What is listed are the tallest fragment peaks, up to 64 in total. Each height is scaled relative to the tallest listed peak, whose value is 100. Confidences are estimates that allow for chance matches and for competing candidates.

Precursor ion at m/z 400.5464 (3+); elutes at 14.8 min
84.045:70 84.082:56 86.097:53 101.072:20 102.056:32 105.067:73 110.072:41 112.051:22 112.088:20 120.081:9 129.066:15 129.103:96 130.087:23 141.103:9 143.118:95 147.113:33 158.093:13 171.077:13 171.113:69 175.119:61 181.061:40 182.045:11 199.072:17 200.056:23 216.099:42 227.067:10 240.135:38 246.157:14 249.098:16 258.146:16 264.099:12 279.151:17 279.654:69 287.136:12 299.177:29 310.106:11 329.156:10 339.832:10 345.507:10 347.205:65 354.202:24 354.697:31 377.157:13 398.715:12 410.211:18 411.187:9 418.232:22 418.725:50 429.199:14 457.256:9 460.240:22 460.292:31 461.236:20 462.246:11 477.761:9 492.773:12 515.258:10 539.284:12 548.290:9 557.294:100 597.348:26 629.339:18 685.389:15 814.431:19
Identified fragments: 147.113 is y1 +K, 460.240 is y4 +PSE, 557.294 is y5 +P, 279.151 is y5++, 685.389 is y6 +K, 814.431 is y7 +E, 457.256 is y8++ +V, 492.773 is y9++ +A, 216.099 is b2 +SQ, 287.136 is b3 +A, 129.103 is y1-H2O, 130.087 is y1-NH3, 258.146 is y2-H2O, 539.284 is y5-H2O, 398.715 is y7-H2O++, 548.290 is y10-NH3++, 199.072 is b2-NH3, 411.187 is PPSE internal, 84.045 is imm. E-H2O, 84.082 is imm. K-NH3, 101.072 is imm. Q, 102.056 is imm. E
Candidate: SQAVEKPPSEK - almost certain
Modified residues: none
Theoretical neutral mass: 1198.6194 Da
Backbone bonds with an ion: 7 of 10
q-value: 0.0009
Protein's organism: Homo sapiens
Observed mass: 1198.617 Da
Order not shown by the fragments: S1-Q2, P8-E10

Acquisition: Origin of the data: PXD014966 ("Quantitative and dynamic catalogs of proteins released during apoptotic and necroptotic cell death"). The sample comes from Homo sapiens. Recorded for this sample: time: 7 h; method: label-free. For digestion, trypsin was used. Fragmentation | HCD.